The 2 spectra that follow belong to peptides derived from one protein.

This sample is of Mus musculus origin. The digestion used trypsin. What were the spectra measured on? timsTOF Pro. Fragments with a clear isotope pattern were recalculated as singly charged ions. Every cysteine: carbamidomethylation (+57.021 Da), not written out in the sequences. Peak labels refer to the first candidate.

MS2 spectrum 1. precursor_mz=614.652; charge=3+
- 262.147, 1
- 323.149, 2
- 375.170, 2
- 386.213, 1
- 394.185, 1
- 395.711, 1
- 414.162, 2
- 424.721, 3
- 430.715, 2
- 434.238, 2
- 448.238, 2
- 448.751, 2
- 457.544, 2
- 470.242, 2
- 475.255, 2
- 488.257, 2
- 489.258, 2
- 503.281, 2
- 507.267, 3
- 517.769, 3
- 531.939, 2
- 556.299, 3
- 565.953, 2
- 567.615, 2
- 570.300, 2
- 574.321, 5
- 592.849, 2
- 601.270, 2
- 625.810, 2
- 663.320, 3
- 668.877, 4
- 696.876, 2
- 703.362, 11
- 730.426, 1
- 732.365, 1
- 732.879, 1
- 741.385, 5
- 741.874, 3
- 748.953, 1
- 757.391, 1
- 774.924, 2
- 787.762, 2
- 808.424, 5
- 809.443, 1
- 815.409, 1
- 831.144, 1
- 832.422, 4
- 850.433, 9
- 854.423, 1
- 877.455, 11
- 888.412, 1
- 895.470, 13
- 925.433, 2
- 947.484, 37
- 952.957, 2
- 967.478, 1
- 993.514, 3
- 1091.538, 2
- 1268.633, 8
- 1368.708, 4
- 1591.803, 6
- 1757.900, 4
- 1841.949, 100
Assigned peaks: y4 475.255, y5 574.321, y6 703.362, y7 850.433, y8 947.484, y9^2 517.769, b4 394.185, b5 507.267, b7 808.424, b8 895.470, b8^2 448.238, b10^2 570.300, b11 1268.633, b13^2 741.385, y5-18 556.299, y7-18 832.422, b5-18 489.258, b7-18^2 395.711, b8-18 877.455, b9-17^2 488.257, b11-18^2 625.810, b13-18^2 732.365, parent 1841.949, int(GQH) 323.149
Peptide: AGQHISK[+86.0368]SPFEVNVDK (confidence 90%)

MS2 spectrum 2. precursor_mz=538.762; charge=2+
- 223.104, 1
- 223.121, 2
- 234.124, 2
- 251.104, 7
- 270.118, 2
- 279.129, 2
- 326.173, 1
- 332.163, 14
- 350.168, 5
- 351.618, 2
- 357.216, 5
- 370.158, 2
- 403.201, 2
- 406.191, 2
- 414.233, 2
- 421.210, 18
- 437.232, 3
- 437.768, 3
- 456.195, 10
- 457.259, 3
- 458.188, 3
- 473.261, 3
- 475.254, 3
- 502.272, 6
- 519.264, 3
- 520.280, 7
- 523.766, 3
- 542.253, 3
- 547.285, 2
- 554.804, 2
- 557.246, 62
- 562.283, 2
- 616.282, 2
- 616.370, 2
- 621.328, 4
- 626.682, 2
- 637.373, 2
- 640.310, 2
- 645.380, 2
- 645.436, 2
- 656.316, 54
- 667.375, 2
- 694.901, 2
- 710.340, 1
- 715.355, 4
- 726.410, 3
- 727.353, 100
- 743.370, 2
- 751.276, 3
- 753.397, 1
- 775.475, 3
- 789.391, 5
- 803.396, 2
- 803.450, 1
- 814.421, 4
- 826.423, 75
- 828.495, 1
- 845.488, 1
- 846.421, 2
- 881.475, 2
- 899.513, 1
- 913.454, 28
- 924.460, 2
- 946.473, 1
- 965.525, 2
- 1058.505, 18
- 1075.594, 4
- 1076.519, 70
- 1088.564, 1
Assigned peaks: y3 270.118, y4 456.195, y5 557.246, y5^2 279.129, y6 656.316, y7 727.353, y8 826.423, y9 913.454, b2 251.104, b3 350.168, b4 421.210, b5 520.280, b6 621.328, b3-18 332.163, b4-18 403.201, b5-18 502.272, b7-18 789.391, b8-18 846.421, a2 223.104, parent 1076.519, int(SVAV) 357.216
Peptide: YSVAVTWGGH (confidence 99%)

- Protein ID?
  Filamin-B (Flnb, Q80X90).